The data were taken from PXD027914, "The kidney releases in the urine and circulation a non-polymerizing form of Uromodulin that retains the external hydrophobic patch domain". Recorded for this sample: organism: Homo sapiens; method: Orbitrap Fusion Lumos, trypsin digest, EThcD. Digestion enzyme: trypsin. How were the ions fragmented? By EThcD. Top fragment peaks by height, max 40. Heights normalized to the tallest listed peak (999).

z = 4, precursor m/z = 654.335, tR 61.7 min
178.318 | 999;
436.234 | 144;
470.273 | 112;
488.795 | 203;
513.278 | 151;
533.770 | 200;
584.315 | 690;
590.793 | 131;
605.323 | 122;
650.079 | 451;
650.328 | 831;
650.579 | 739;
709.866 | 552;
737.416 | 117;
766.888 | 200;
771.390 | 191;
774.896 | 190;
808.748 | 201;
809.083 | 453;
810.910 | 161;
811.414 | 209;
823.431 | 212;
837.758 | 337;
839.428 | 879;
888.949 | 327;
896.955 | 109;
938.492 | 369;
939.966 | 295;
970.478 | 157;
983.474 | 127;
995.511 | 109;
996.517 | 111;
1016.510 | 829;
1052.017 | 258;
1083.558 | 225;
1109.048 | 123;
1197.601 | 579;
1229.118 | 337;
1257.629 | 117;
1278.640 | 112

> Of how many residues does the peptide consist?
25 residues long.

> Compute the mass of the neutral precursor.
2613.311 Da, calculated as (m/z − 1.00728) × 4.

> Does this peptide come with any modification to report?
No, there is none to report.

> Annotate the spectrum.
y12³⁺ at 436.234; c5 at 513.278; b11²⁺ at 533.770; c6 at 584.315; b12²⁺ at 590.793; y11²⁺ at 605.323; p-NH3⁴⁺ at 650.079; p-NH3⁴⁺ 13C at 650.328; p-NH3⁴⁺ 13C2 at 650.579; z13²⁺ at 709.866; z6 at 737.416; z14²⁺ at 766.888; b23³⁺ at 771.390; y14²⁺ at 774.896; z23³⁺ at 808.748; z23³⁺ 13C at 809.083; c16²⁺ at 810.910; c16²⁺ 13C at 811.414; z15²⁺ at 823.431; z24³⁺ at 837.758; c9 at 839.428; z16²⁺ at 888.949; y16²⁺ at 896.955; z8 at 938.492; c19²⁺ at 939.966; c10 at 970.478; c20²⁺ at 983.474; z9 at 995.511; z9+H at 996.517; z19²⁺ at 1016.510; c11 at 1083.558; c12 at 1197.601; c24²⁺ at 1229.118

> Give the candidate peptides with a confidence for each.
{"SSLAHAGPTMLNQPPTGNSSHLLQR": "99%"}

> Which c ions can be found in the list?
c5, c6, c9, c10, c11, c12, c16, c19, c20 and c24.

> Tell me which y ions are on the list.
y11, y12, y14 and y16.

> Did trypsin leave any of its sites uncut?
No missed sites.

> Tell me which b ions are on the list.
b11, b12 and b23.